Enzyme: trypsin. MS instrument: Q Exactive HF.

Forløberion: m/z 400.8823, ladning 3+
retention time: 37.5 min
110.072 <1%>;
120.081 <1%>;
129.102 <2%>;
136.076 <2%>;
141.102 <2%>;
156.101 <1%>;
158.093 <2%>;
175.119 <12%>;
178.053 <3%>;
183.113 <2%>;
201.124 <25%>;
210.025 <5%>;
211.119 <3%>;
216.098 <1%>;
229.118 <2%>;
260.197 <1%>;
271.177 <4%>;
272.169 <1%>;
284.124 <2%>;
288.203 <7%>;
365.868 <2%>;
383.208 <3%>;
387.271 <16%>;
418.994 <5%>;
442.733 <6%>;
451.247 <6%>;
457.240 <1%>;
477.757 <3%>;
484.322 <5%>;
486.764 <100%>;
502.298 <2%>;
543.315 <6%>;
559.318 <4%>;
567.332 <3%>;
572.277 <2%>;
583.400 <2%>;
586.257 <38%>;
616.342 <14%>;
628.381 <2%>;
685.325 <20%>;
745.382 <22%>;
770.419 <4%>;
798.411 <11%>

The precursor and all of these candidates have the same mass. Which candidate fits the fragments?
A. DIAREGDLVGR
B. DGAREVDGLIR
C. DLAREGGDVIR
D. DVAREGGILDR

It's C: DLAREGGDVIR. The counts of b and y ions that match are 8 for A, 3 for B, 10 for C and 4 for D.

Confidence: 99%
Ion assignments: {"y1": 175.119, "y2": 288.203, "y3": 387.271, "y4": 502.298, "y5": 559.318, "y6": 616.342, "y7": 745.382, "y8 2+": 451.247, "y9 2+": 486.764, "b2": 229.118, "y1-NH3": 158.093, "y2-NH3": 271.177, "y8-NH3 2+": 442.733, "y9-H2O 2+": 477.757, "a2": 201.124}